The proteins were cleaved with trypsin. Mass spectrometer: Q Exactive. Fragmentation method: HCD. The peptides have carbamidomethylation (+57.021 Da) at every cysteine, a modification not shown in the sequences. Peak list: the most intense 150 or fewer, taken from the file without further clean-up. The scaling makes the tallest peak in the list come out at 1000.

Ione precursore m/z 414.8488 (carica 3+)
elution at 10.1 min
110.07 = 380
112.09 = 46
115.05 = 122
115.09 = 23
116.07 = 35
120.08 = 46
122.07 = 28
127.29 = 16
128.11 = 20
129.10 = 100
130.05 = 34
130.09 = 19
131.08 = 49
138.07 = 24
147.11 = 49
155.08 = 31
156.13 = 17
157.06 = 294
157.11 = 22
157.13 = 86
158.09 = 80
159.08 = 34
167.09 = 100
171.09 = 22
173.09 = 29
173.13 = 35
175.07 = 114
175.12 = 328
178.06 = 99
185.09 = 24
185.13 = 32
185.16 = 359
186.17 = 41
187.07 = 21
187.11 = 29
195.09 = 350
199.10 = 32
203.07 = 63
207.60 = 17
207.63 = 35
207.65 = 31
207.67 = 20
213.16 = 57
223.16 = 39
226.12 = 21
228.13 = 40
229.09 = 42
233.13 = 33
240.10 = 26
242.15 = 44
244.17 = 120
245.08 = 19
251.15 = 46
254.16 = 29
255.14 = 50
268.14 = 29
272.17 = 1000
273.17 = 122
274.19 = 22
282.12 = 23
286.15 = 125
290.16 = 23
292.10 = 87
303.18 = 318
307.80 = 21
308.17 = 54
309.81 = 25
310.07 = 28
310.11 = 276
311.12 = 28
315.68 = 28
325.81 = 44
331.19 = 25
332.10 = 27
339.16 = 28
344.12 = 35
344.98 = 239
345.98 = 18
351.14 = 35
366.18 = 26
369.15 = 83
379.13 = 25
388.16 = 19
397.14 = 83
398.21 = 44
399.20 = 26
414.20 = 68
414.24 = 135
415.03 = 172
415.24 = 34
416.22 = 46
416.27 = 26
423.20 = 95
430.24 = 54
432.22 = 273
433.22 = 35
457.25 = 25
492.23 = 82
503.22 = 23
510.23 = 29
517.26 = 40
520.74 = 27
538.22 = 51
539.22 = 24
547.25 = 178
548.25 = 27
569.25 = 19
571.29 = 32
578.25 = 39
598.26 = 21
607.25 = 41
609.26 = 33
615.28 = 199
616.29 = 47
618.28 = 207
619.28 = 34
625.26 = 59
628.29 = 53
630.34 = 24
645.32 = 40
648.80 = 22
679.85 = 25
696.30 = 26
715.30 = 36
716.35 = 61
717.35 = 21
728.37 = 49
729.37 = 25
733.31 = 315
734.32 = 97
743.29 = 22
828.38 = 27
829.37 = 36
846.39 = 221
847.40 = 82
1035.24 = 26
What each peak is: Imm-H at 110.07, Imm-R-NH3 at 112.09, y1-H2O at 157.11, y1-NH3 at 158.09, a2 at 175.07, y1 at 175.12, b2 at 203.07, y2-NH3 at 286.15, y2 at 303.18, internal-GHI at 308.17, internal-DGH at 310.11, internal-DGH 13C at 311.12, internal-HID at 366.18, a4 at 369.15, b4-H2O at 379.13, b4 at 397.14, y3 at 432.22, y3 13C at 433.22, y8²⁺ at 492.23, b5 at 510.23, y9²⁺ at 520.74, y4 at 547.25, y4 13C at 548.25, y10-H2O²⁺ at 569.25, y10²⁺ at 578.25, b6-H2O at 607.25, y5 at 618.28, y5 13C at 619.28, b6 at 625.26, y6-H2O at 715.30, y6 at 733.31, y6 13C at 734.32, y7-H2O at 828.38, y7-NH3 at 829.37, y7 at 846.39, y7 13C at 847.40
Sequence: SDGHIDADEQR
Estimated confidence: secure, 99%
Formula: C48H75N17O22 | Calculated monoisotopic mass: 1241.5273 Da | Mass error: -2.2 ppm | Cleavages seen: 10 of 10 | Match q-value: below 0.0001 | Neutral mass: 1241.525 Da | Order not fixed by the main ion series: none